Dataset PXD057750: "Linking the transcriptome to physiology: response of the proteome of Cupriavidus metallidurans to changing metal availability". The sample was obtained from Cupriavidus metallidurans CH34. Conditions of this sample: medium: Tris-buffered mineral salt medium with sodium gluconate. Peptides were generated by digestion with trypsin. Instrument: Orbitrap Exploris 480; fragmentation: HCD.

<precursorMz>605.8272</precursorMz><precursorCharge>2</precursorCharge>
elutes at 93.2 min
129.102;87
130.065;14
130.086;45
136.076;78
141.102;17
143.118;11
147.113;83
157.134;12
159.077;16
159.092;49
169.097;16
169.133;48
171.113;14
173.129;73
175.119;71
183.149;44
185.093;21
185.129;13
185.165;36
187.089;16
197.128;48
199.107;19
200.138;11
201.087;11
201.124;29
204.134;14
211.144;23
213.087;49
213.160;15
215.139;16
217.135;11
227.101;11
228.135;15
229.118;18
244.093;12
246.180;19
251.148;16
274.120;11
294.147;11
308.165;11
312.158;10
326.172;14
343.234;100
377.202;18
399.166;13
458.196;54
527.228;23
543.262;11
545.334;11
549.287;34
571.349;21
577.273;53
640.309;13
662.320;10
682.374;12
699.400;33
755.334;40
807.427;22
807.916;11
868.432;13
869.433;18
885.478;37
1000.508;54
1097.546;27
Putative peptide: LPDWQLDPVK (confidence 0.99)
Mods: none; Formula: C57H87N13O16; Calculated monoisotopic mass: 1209.6394 Da; Error: +0.4 ppm; Backbone bonds with an ion: 8 of 9; Protein: Integrase (Rmet_2363, Q1LKT6); Protein positions: 139-148; Neutral mass: 1209.640 Da
Peak assignments: 343.234 (y3+), 129.102 (y1-H2O+), 147.113 (y1+), 1000.508 (y8+), 159.092 (imm(W)), 130.086 (y1-NH3+), 183.149 (a2+), 755.334 (int(PDWQLD)), 885.478 (y7+), 549.287 (y9++), 699.400 (y6+), 1097.546 (y9+), 527.228 (int(PDWQ)), 211.144 (b2+), 571.349 (y5+), 246.180 (y2+), 326.172 (b3+), 868.432 (b7+), 399.166 (int(PDW)), 640.309 (b5+), 682.374 (y6-NH3+), 308.165 (b3-H2O+)